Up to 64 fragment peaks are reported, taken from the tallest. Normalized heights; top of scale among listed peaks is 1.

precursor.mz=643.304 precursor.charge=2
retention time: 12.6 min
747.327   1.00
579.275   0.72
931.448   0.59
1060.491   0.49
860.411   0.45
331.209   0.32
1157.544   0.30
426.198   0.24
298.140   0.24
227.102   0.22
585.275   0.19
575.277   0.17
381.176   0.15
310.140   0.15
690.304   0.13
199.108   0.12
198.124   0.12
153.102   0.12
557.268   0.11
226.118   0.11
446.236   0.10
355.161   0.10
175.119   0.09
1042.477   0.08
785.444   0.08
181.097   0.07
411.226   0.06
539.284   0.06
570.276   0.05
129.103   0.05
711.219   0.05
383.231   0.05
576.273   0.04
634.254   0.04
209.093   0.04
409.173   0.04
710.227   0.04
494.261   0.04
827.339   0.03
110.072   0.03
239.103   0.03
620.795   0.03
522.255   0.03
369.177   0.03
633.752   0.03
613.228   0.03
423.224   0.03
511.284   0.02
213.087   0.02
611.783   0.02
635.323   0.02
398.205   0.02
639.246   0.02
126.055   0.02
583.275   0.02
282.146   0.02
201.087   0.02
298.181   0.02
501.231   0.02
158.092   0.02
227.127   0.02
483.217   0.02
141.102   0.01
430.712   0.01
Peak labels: 158.092 y1-NH3, 175.119 y1, 198.124 a2, 199.108 internal PE-CO, 201.087 internal EA, 209.093 internal PE-H2O, 226.118 b2, 227.102 internal PE, 298.140 internal PEA, 331.209 y3, 355.161 b3, 398.205 a4, 411.226 internal PEAL, 426.198 b4, 430.712 y8^2, 446.236 y4, 511.284 a5, 539.284 b5, 557.268 y5-H2O, 575.277 y5, 579.275 y11^2, 583.275 internal PEALGD, 690.304 y6, 747.327 y7, 860.411 y8, 931.448 y9, 1042.477 y10-H2O, 1060.491 y10, 1157.544 y11
Peptide: [+57.0215]-APEALGDEDGVR
Probability correct: 0.70

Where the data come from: This one is from Homo sapiens. Recorded for this sample: material: cell lysate affinity pull-down. enzyme=trypsin. MS/MS on Q Exactive Plus, fragmentation by HCD.